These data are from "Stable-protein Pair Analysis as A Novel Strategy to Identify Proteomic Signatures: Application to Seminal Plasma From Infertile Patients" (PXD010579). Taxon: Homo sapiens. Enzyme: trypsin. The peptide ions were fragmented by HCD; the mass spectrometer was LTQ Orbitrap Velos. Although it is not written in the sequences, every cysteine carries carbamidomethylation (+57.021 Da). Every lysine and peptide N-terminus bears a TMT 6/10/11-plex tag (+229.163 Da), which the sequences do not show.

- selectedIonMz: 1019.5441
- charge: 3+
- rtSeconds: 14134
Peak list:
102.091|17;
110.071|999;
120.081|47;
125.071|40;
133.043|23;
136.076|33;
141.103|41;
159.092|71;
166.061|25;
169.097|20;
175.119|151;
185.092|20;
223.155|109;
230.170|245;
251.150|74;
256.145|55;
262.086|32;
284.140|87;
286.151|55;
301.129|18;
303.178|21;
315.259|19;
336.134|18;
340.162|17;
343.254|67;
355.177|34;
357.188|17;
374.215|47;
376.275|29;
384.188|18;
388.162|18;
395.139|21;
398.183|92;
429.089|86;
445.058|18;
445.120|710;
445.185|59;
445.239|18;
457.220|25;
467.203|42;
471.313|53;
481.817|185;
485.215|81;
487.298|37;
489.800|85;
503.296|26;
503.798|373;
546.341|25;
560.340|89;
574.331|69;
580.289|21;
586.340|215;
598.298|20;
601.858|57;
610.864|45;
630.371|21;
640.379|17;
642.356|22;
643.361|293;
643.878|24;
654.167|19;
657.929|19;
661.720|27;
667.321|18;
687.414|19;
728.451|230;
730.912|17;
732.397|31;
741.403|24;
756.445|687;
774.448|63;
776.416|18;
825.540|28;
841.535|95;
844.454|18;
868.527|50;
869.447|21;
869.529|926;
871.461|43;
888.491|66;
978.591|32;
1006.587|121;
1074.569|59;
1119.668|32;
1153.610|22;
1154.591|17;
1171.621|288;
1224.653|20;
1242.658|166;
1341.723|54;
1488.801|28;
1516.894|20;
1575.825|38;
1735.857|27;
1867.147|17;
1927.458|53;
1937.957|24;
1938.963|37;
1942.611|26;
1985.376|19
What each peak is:
110.071 → immonium H
120.081 → immonium F
133.043 → immonium C(cam)
141.103 → internal AP-CO
159.092 → immonium W
169.097 → internal AP
175.119 → y1+
223.155 → internal LH-CO
230.170 → intact tag
251.150 → internal LH
256.145 → internal PW-CO
262.086 → internal TC
284.140 → internal PW
286.151 → y2-NH3+
301.129 → internal WN
303.178 → y2+
315.259 → a1+
343.254 → b1+
355.177 → internal APW
357.188 → y3-NH3+
374.215 → y3+
388.162 → internal WNS
395.139 → internal CSF
398.183 → internal PWN
471.313 → b2+
485.215 → internal PWNS
487.298 → y4+
503.798 → b7++
560.340 → b8++
574.331 → y5+
586.340 → b3+
598.298 → internal PWNSL
601.858 → b9-H2O++
610.864 → b9++
643.361 → b4+
687.414 → y6+
728.451 → a5+
732.397 → b11-H2O++
741.403 → b11++
756.445 → b5+
774.448 → y7+
841.535 → a6+
869.529 → b6+
871.461 → y8-NH3+
888.491 → y8+
978.591 → a7+
1006.587 → b7+
1074.569 → y9+
1119.668 → b8+
1153.610 → y10-H2O+
1154.591 → y10-NH3+
1171.621 → y10+
1224.653 → y11-H2O+
1242.658 → y11+
1341.723 → y12+
1488.801 → y13+
1575.825 → y14+
1735.857 → y15+
1937.957 → y17+
1938.963 → y17+ isotope
Best hit: LQDGLLHITTCSFVAPWNSLSLAQR [confident]
Mods: only the fixed ones | Mass error: -0.4 ppm | Cleavages seen: 24 of 24 | Species: Homo sapiens | Neutral mass: 3055.610 Da